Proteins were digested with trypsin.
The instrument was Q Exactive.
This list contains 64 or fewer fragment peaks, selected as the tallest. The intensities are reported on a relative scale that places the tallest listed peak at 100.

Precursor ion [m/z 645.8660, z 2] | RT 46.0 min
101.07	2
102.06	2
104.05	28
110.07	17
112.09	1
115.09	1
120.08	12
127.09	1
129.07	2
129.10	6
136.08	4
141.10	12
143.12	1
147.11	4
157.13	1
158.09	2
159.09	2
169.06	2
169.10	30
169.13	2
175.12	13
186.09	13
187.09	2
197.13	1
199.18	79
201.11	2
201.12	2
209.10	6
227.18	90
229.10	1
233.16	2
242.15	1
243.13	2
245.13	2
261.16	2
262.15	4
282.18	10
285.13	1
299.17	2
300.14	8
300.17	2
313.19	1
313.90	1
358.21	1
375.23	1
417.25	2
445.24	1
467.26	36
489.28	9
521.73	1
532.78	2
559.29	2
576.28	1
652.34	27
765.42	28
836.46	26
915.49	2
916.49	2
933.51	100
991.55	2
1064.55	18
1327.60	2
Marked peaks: 175.12 y1 +R | 262.15 y2 +S | 375.23 y3 +L | 489.28 y4 +N | 652.34 y5 +Y | 765.42 y6 +L | 836.46 y7 +A | 933.51 y8 +P | 467.26 y8++ | 1064.55 y9 +M | 532.78 y9++ | 227.18 b2 +LL | 358.21 b3 +M | 916.49 b8 | 158.09 y1-NH3 | 245.13 y2-NH3 | 199.18 a2 | 141.10 internal PA-CO | 169.10 internal PA | 201.11 internal MP-CO | 201.12 internal LS | 229.10 internal MP | 282.18 internal PAL | 300.14 internal MPA | 445.24 internal PALY | 559.29 internal PALYN | 104.05 imm(M) | 112.09 imm(R-NH3) | 136.08 imm(Y)
First choice: LLMPALYNLSR
P(correct): 99%
PTMs: none | Molecular formula: C59H99N15O15S | Bond coverage: 9 of 10 | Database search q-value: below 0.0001